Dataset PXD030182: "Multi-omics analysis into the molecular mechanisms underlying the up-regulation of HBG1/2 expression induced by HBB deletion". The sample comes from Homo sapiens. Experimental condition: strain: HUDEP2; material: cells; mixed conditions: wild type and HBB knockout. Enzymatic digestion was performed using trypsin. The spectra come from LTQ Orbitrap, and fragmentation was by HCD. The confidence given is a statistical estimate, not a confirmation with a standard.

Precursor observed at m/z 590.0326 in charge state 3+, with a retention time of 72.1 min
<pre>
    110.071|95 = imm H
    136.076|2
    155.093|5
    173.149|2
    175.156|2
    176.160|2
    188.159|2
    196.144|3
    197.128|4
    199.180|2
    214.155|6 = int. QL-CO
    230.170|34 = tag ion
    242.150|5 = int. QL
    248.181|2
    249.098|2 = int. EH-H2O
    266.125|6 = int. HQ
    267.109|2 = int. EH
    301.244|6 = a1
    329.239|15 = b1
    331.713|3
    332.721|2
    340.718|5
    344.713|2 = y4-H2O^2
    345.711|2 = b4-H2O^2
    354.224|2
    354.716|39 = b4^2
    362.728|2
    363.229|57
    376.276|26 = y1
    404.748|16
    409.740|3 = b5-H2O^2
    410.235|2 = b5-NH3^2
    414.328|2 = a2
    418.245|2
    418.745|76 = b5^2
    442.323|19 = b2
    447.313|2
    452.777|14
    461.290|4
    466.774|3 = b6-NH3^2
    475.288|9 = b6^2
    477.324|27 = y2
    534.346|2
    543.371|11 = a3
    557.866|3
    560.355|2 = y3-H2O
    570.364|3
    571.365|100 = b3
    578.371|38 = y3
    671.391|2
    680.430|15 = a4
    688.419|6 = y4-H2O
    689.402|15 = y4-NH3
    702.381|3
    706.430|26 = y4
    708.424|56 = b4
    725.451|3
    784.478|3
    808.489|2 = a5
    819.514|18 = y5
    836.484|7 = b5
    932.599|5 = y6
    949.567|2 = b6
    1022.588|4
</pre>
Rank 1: (tmt)-VLEHQLLQTTK(tmt)
Probability correct: 99%
Theoretical neutral mass: 1767.0660 Da | Cleavages seen: 10 of 10 | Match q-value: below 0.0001 | Order not fixed by the main ion series: none